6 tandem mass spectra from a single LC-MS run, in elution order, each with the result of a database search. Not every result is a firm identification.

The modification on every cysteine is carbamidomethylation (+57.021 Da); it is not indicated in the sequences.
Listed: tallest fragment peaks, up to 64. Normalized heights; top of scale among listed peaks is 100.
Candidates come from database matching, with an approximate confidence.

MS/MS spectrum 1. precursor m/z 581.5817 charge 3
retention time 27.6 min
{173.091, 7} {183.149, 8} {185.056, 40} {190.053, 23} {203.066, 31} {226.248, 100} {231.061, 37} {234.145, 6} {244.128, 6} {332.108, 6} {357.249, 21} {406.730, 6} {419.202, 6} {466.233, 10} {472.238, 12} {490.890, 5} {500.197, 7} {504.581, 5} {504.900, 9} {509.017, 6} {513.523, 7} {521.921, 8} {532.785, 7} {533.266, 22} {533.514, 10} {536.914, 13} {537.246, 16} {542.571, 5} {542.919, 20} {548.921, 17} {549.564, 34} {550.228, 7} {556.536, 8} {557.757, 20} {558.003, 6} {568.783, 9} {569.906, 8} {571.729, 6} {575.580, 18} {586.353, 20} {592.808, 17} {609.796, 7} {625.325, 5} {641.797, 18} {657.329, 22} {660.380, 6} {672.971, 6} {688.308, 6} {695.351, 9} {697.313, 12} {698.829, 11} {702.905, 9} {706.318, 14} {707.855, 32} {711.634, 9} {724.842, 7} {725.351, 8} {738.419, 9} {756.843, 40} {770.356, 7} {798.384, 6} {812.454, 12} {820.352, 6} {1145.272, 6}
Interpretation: DDTEM(+15.99)RS(+79.97)PETQPIK - strong
Theoretical neutral mass: 1741.7230 Da; Source protein: Zinc finger BED domain-containing protein DAYSLEEPER (HAT, Q9M2N5); Protein's organism: Arabidopsis thaliana; Neutral mass: 1741.723 Da
Annotated peaks: a2 at 203.066 | b2 at 231.061 | b3 at 332.108 | y3 at 357.249 | y7++ at 406.730 | y12+++ at 504.900 | precursor-H3PO4+++ at 548.921 | precursor-H2O+++ at 575.580 | y5 at 586.353 | y10-H3PO4++ at 592.808 | y10-CH4SO++ at 609.796 | y10++ at 641.797 | y11-H3PO4++ at 657.329 | y11-H2O++ at 697.313 | y11++ at 706.318 | y12-H3PO4++ at 707.855 | y12-CH4SO++ at 724.842 | y12++ at 756.843 | y7 at 812.454

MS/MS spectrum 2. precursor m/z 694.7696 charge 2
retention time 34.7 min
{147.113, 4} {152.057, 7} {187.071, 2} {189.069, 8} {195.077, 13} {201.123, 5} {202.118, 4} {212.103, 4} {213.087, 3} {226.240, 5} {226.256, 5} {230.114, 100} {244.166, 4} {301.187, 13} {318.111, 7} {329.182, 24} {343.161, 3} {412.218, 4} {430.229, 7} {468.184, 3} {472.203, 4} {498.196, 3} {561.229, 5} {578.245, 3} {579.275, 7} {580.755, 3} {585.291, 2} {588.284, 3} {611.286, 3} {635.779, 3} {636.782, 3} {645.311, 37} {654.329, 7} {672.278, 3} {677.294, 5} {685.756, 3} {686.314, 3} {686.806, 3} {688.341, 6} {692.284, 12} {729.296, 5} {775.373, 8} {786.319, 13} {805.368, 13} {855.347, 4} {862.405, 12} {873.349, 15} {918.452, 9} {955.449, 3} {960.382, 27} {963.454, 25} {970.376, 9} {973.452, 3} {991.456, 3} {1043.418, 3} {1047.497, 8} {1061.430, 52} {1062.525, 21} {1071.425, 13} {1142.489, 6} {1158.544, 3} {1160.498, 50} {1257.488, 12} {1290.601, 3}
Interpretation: MGETDDELSS(+79.97)PK - moderate; MGETDDELS(+79.97)SPK - very weak
Neutral mass: 1387.525 Da
Annotated peaks, taking the likeliest candidate: y1 at 147.113 | b2 at 189.069 | y2 at 244.166 | b3 at 318.111 | y4 at 498.196 | y5 at 611.286 | precursor-H2O++ at 685.756 | y7 at 855.347 | y8 at 970.376 | y9-H3PO4 at 973.452 | y9 at 1071.425 | y11 at 1257.488

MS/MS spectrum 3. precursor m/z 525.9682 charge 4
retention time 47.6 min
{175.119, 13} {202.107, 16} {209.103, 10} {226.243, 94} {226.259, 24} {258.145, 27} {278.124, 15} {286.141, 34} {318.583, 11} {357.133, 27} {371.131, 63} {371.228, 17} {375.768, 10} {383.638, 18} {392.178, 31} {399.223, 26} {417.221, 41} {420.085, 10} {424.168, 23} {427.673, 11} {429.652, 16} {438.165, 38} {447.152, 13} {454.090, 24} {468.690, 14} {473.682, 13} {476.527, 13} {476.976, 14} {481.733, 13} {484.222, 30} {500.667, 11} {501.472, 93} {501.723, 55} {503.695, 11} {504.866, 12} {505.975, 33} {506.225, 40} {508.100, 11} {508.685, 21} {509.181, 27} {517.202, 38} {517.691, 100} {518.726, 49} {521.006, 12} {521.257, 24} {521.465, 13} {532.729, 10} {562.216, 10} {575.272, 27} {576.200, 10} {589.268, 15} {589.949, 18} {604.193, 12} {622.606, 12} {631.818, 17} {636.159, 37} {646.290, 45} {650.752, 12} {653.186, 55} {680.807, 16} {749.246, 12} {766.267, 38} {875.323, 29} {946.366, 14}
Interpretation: HAS(+79.97)PMHLIS(+79.97)PSHGGN(+0.98)GGGAR - moderate
Neutral mass: 2099.844 Da
Annotated peaks: y1 at 175.119 | b2 at 209.103 | b3-H3PO4 at 278.124 | b6++ at 371.131 | y9++ at 392.178 | y5 at 417.221 | b7++ at 427.673 | precursor-H3PO4++++ at 501.472 | precursor-H3PO4++++ M+1 at 501.723 | b13+++ at 504.866 | b9-H3PO4++ at 518.726 | precursor-H2O++++ at 521.465 | b15+++ at 562.216 | y13-H3PO4++ at 575.272 | a5 at 576.200 | y7 at 589.268 | b5 at 604.193 | y14-H3PO4++ at 631.818 | y8 at 646.290 | b11-H2O++ at 650.752 | y14++ at 680.807

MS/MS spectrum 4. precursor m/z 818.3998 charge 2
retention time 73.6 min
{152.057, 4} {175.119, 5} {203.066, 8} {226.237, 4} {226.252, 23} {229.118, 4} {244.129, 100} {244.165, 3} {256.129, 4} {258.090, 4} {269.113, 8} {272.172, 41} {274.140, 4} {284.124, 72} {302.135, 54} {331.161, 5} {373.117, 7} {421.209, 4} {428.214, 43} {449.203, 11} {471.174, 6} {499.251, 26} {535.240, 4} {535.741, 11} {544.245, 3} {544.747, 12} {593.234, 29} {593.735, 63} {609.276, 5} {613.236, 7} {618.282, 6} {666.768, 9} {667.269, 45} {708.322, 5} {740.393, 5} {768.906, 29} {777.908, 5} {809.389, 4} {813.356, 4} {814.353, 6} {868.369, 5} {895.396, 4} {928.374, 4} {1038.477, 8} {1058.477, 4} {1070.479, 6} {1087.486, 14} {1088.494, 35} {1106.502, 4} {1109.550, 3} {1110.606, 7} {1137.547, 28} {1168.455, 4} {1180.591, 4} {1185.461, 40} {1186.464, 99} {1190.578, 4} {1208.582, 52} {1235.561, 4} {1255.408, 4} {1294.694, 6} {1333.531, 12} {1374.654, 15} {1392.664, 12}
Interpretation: FRS(+79.97)PGSGVGLVAPSPQ - moderate; FRSPGS(+79.97)GVGLVAPSPQ - very weak
Neutral mass: 1634.785 Da
Annotated peaks, taking the likeliest candidate: y2 at 244.129 | int. APS at 256.129 | y3 at 331.161 | y4 at 428.214 | b3 at 471.174 | y5 at 499.251 | precursor-H2O++ at 809.389 | b8 at 868.369 | b10 at 1038.477 | a11 at 1109.550 | b12-H3PO4 at 1110.606 | b11 at 1137.547 | a12 at 1180.591 | b12-H2O at 1190.578 | b12 at 1208.582 | b14-H3PO4 at 1294.694 | b14-H2O at 1374.654 | b14 at 1392.664

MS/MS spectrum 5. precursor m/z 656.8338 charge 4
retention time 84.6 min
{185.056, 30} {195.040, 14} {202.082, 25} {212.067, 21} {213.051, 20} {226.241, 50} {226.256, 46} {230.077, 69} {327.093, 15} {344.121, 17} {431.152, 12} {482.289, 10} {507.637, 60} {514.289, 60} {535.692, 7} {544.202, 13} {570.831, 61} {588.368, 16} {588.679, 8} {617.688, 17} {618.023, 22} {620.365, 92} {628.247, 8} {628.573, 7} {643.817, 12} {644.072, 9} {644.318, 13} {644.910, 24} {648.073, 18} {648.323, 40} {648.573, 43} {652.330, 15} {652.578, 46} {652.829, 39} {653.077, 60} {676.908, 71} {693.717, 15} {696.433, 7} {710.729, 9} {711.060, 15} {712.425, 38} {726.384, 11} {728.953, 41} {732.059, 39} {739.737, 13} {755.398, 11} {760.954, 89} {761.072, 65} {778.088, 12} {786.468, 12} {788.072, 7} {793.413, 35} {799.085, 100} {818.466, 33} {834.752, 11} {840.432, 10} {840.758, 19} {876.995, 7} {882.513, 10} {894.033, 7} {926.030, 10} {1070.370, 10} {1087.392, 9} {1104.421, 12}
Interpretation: DNNSN(+0.98)NNSKDPALVIPLREPIM(+15.99)R - very weak; DNNSNN(+0.98)NSKDPALVIPLREPIM(+15.99)R - very weak; DNNSNNN(+0.98)SKDPALVIPLREPIM(+15.99)R - very weak
Neutral mass: 2623.306 Da
Annotated peaks, taking the likeliest candidate: a2 at 202.082 | b2-H2O at 212.067 | b2-NH3 at 213.051 | b2 at 230.077 | b3-NH3 at 327.093 | b3 at 344.121 | b4 at 431.152 | y8-CH4SO++ at 482.289 | y13+++ at 507.637 | y8++ at 514.289 | b10-NH3++ at 544.202 | y9++ at 570.831 | y10-CH4SO++ at 588.368 | y15+++ at 588.679 | y16+++ at 617.688 | y16+++ M+1 at 618.023 | y10++ at 620.365 | b12-NH3++ at 628.247 | y11-CH4SO++ at 644.910 | precursor-H2O++++ at 652.330 | precursor-NH3++++ at 652.578 | precursor-NH3++++ M+1 at 652.829 | precursor-NH3++++ M+2 at 653.077 | y11++ at 676.908 | y18+++ at 693.717 | y12++ at 712.425 | y13-CH4SO++ at 728.953 | y19+++ at 732.059 | y13++ at 760.954 | y20+++ at 761.072 | y14-CH4SO++ at 786.468 | y21+++ at 799.085 | y14++ at 818.466 | y15++ at 882.513 | y16-CH4SO++ at 894.033 | y16++ at 926.030 | b10-NH3 at 1087.392 | b10 at 1104.421

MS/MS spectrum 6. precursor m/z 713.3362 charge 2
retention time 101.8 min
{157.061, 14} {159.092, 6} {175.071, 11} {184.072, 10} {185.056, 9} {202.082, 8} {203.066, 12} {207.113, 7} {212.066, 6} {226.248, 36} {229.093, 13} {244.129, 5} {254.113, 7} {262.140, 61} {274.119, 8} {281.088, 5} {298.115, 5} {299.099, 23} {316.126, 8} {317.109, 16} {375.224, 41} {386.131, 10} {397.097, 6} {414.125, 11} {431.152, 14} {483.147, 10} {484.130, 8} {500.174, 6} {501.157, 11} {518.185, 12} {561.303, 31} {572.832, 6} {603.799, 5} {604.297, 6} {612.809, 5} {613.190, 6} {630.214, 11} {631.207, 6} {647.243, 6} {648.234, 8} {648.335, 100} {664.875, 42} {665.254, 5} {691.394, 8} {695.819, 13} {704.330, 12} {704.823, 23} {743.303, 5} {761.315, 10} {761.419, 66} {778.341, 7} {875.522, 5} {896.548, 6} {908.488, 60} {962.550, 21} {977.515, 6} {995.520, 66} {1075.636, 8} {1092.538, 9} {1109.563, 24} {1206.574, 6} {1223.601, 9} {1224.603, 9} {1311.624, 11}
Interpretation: NSN(+0.98)NSFISWIDK - weak; N(+0.98)SNNSFISWIDK - weak
Neutral mass: 1424.658 Da
Annotated peaks, taking the likeliest candidate: Imm-W at 159.092 | int. SN(+0.98)-CO at 175.071 | b2-H2O at 184.072 | b2-NH3 at 185.056 | b2 at 202.082 | int. SN(+0.98) at 203.066 | y2-H2O at 244.129 | y2 at 262.140 | int. SW at 274.119 | b3-H2O at 299.099 | b3 at 317.109 | y3 at 375.224 | b4-NH3 at 414.125 | b4 at 431.152 | b5-H2O at 500.174 | b5-NH3 at 501.157 | b5 at 518.185 | y4 at 561.303 | y10-H2O++ at 603.799 | y10-H2O++ M+1 at 604.297 | b6-H2O at 647.243 | y5 at 648.335 | b6 at 665.254 | precursor-H2O++ at 704.330 | precursor-NH3++ at 704.823 | b7-NH3 at 761.315 | y6 at 761.419 | b7 at 778.341 | y7 at 908.488 | y8-H2O at 977.515 | y8 at 995.520 | y9-NH3 at 1092.538 | y9 at 1109.563 | y10-H2O at 1206.574 | y11 at 1311.624

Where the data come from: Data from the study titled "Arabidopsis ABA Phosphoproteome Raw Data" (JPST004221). Derived from Arabidopsis thaliana. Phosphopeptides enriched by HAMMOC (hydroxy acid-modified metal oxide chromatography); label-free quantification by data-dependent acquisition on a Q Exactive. Sample conditions: strain: Col-0; genotype: wild type; material: root; treatment: abscisic acid (ABA); dose: 50 µM; time: 0 min; extract: phosphopeptide enrichment (HAMMOC). The sample was digested using trypsin. Spectra were recorded on Q Exactive using HCD fragmentation.